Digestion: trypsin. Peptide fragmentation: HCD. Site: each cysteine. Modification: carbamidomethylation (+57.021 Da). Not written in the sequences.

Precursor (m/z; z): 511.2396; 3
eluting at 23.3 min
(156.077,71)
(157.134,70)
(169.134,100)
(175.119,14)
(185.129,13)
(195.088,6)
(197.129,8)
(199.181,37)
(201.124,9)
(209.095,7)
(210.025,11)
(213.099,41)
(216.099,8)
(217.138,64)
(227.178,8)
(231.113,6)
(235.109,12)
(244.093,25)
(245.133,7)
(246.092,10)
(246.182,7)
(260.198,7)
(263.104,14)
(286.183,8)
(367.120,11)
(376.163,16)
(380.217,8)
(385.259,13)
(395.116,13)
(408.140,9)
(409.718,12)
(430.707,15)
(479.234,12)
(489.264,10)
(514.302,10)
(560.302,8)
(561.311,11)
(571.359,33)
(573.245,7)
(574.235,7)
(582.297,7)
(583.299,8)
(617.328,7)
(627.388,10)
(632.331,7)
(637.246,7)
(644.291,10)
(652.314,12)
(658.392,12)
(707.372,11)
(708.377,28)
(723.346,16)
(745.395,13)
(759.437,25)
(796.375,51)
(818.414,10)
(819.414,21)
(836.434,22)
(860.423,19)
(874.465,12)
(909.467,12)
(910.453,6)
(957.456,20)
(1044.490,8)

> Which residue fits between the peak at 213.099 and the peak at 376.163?
For a gap of 163.064, the match is tyrosine (Y), with residue mass 163.063.

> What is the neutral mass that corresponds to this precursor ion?
Using (m/z − 1.00728) × 3, the mass is 1530.697 Da.

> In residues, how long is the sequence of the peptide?
The peptide is 13 residues long.

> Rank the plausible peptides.
IMNESPHAYLYGH - firm

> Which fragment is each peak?
156.077 y1, 213.099 y2, 376.163 y3, 652.314 y5, 723.346 y6, 430.707 y7++, 957.456 y8, 479.234 y8++, 1044.490 y9, 644.291 y11++, 245.133 b2, 195.088 y2-H2O, 217.138 a2

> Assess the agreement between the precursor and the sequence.
m/z calculated: 511.2381. Resulting error: +2.9 ppm.